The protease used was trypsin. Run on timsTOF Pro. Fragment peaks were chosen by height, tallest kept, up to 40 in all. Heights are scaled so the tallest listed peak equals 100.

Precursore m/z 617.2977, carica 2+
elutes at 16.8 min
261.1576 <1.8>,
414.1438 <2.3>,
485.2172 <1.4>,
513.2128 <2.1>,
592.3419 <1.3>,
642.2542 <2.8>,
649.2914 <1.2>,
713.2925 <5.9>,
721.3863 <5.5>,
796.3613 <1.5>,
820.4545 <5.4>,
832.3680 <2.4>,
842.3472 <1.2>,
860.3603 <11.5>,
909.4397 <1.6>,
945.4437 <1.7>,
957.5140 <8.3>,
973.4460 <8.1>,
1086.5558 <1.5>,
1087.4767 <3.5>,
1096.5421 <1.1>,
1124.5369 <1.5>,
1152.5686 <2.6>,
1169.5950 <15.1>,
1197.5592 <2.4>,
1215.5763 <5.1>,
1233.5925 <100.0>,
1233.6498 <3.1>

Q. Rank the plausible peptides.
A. M(+15.99)EHVEAFINK (0.99)

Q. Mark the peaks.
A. 261.16 is y2; 592.34 is y5; 721.39 is y6; 820.45 is y7; 957.51 is y8; 1086.56 is y9; 414.14 is b3; 513.21 is b4; 642.25 is b5; 713.29 is b6; 860.36 is b7; 973.45 is b8; 1087.48 is b9; 649.29 is b6-CH4SO; 796.36 is b7-CH4SO; 842.35 is b7-H2O; 909.44 is b8-CH4SO; 485.22 is a4; 832.37 is a7; 945.44 is a8; 1233.59 is parent

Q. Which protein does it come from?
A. Alpha-1-antiproteinase-like protein (antiprot1, A0A8C7PFG9, Oncorhynchus mykiss), residues 304 to 313; the same sequence is also encoded elsewhere (other genes: 2).